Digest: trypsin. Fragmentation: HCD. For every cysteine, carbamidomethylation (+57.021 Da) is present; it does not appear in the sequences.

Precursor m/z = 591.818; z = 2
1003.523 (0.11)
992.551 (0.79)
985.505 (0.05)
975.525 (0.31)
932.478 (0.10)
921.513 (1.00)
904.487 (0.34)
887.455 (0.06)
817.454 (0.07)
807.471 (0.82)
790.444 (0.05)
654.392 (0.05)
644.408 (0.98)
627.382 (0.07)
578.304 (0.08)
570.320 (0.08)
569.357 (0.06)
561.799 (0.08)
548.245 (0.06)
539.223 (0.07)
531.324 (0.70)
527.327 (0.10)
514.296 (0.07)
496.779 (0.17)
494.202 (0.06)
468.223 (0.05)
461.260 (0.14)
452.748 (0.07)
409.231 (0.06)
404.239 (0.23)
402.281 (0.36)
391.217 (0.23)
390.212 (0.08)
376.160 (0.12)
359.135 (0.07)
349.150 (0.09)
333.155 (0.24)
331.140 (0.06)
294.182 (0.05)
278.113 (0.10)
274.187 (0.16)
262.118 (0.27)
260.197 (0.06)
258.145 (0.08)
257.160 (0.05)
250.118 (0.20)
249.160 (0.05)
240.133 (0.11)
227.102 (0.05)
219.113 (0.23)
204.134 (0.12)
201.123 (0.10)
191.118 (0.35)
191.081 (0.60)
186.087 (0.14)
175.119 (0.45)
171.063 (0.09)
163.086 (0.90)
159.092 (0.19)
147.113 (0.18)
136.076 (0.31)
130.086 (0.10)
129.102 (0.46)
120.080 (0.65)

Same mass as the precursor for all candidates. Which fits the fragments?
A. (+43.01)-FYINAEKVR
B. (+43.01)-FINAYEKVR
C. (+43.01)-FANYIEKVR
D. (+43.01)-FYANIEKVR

The answer is C. Count the b and y ions that match: 7 for A, 7 for B, 15 for C and 9 for D.

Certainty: confident, 99%
What each peak is:
imm. F: 120.080
imm. Y: 136.076
a1: 163.086
y1: 175.119
internal-AN: 186.087
b1: 191.081
internal-EK-H2O: 240.133
internal-NY-CO: 250.118
y2-NH3: 257.160
internal-EK: 258.145
b2: 262.118
y2: 274.187
internal-NY: 278.113
internal-ANY: 349.150
b3-NH3: 359.135
b3: 376.160
y3: 402.281
y6²⁺: 404.239
y7-NH3²⁺: 452.748
y7²⁺: 461.260
y8²⁺: 496.779
y4-NH3: 514.296
y4: 531.324
b4: 539.223
y5-NH3: 627.382
y5: 644.408
y6-NH3: 790.444
y6: 807.471
y7-NH3: 904.487
y7: 921.513
y8-NH3: 975.525
y8: 992.551